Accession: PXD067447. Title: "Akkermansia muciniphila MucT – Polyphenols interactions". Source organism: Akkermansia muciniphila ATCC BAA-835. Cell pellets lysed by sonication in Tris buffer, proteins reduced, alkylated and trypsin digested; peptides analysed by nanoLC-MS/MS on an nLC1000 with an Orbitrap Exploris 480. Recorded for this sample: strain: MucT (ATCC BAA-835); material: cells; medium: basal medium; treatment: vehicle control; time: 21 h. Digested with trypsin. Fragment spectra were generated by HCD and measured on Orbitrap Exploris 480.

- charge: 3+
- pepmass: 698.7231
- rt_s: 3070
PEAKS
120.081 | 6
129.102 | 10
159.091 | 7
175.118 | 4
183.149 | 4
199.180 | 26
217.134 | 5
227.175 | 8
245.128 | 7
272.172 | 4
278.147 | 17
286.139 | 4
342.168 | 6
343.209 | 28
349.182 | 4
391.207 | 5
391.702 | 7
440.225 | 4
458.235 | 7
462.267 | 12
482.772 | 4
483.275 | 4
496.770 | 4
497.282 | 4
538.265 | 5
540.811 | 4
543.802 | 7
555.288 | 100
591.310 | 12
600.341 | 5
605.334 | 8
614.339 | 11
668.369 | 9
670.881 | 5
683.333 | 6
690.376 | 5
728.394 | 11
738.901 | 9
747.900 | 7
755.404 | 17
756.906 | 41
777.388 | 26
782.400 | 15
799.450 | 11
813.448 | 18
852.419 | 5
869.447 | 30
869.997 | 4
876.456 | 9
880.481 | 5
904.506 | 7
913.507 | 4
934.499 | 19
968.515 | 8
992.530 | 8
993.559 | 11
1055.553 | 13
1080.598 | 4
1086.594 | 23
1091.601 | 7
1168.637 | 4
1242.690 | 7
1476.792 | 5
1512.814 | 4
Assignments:
120.08	immonium F
159.09	immonium W
175.12	y1
199.18	a2
227.18	b2
245.13	y2-NH3
349.18	y3
391.21	internal PHGV
462.27	y4
543.80	y9 2+
591.31	y5
683.33	internal PFFPHG
690.38	y12 2+
738.90	y13 2+
777.39	y6
876.46	y7
934.50	y16 2+
1086.59	y9
1168.64	y10-NH3
1242.69	y11
1476.79	y13
Interpretation: LLPFFPHGVPLVWELSSR - firm
Chemical formula: C103H152N24O23
Calculated mass: 2093.1462 Da
Precursor mass error: +0.6 ppm
Matched intensity: 30%
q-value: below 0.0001
Protein's organism: Akkermansia muciniphila
Neutral mass: 2093.147 Da
Order not fixed by the main ion series: P3-F5, G8-V9, P10-L11
Another precursor seems to contribute: SKIELHTAISFLDGILSVNSIPDAPR (4+), giving y2 272.17, y3 343.21, y4 458.24, y5 555.29, y6 668.37, y7 755.40, y8 869.45, y9 968.52, y10 1055.55, b10 1080.60, b14 1512.81